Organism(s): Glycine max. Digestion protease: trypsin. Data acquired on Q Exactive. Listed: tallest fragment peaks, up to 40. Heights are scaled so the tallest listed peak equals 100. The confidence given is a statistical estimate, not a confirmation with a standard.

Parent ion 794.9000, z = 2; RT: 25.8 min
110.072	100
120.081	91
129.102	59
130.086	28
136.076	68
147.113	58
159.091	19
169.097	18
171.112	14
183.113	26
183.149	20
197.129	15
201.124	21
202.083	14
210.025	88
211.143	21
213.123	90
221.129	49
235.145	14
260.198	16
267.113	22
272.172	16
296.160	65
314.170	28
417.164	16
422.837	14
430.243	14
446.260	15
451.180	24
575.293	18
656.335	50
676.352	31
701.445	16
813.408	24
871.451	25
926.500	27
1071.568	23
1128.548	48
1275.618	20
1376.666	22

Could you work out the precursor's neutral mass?
1587.785 Da, the result of (m/z minus 1.00728) times 2.

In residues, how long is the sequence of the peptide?
Length: 14 residues.

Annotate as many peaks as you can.
110.07 [imm H], 120.08 [imm F], 213.12 [b2], 296.16 [b3-H2O], 129.10 [y1-H2O], 147.11 [y1], 1128.55 [y10], 676.35 [y6], 130.09 [y1-NH3], 314.17 [b3], 926.50 [y8], 183.11 [internal-VT-H2O], 813.41 [y7], 451.18 [internal-TFSD], 1376.67 [y12], 201.12 [internal-VT], 1275.62 [y11], 417.16 [internal-TEEG], 260.20 [y2], 446.26 [y4], 171.11 [internal-GI]

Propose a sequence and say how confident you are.
(+42.01)-AVTFSDLHTEEGIK
How sure: high

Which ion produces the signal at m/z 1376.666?
Assignment for m/z 1376.666: y12, i.e. the last 12 residues (TFSDLHTEEGIK), charge 1+.

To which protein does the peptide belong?
Translation elongation factor EF1B beta/delta subunit guanine nucleotide exchange domain-containing protein (ELF1B, C6T034), residues 2 to 15.

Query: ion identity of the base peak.
The signal at m/z 110.072 is annotated imm H: the immonium ion of histidine.

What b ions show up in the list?
b2 and b3.